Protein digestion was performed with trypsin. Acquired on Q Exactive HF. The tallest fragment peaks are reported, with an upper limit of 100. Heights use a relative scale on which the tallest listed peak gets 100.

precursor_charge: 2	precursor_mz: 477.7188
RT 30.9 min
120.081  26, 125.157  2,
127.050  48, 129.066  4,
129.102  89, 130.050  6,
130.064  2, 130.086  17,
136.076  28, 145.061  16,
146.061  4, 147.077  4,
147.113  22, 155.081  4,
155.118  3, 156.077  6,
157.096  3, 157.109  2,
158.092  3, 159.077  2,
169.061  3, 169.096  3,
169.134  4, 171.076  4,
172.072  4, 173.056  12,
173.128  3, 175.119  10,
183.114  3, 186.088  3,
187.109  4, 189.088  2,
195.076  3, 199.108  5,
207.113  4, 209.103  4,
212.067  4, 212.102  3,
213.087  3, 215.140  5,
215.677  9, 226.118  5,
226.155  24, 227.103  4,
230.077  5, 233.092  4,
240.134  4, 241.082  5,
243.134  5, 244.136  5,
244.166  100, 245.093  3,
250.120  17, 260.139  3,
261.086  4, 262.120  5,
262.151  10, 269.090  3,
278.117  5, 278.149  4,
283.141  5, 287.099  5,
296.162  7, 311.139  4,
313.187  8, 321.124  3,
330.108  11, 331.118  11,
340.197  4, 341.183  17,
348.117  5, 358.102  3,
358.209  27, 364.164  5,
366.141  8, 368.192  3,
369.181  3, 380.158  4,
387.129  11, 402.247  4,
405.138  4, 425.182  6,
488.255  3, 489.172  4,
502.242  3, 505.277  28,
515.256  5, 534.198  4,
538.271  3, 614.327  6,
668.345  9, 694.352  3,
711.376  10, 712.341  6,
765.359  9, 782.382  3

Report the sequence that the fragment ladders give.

For precursor m/z 477.7188 and charge 2+: neutral mass 953.423 Da.

Take water plus a proton (19.018) as the start and read the y series from the C-terminus:
y1 147.113: +128.095 = K
y2 244.166: +97.053 = P
y3 358.209: +114.043 = N
y4 505.277: +147.068 = F
y5 668.345: +163.068 = Y
y6 782.382: +114.037 = N
Beyond the last y ion, up to the whole peptide (MH+): 172.05 = tentatively D + G, order unknown

b series, N-terminal residue first, counted from a proton (1.007):
b2 173.056: +172.049 = tentatively D + G, order unknown
b3 287.099: +114.043 = N

Reading, N- to C-terminus: {172.049}NYFNPK (unresolved stretches are given as masses).

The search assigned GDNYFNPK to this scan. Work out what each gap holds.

- GD: calculated 172.048, observed 172.049
Total: 953.424 Da calculated, 953.423 Da from the precursor.

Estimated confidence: almost certain
Peak identities:
147.113: y(1)
244.166: y(2)
358.209: y(3)
505.277: y(4)
668.345: y(5)
782.382: y(6)
173.056: b(2)
287.099: b(3)
129.102: y(1)-H2O
130.086: y(1)-NH3
226.155: y(2)-H2O
340.197: y(3)-H2O
341.183: y(3)-NH3
488.255: y(4)-NH3
765.359: y(6)-NH3
269.090: b(3)-H2O
145.061: a(2)
425.182: NYF internal
120.081: Imm-F
136.076: Imm-Y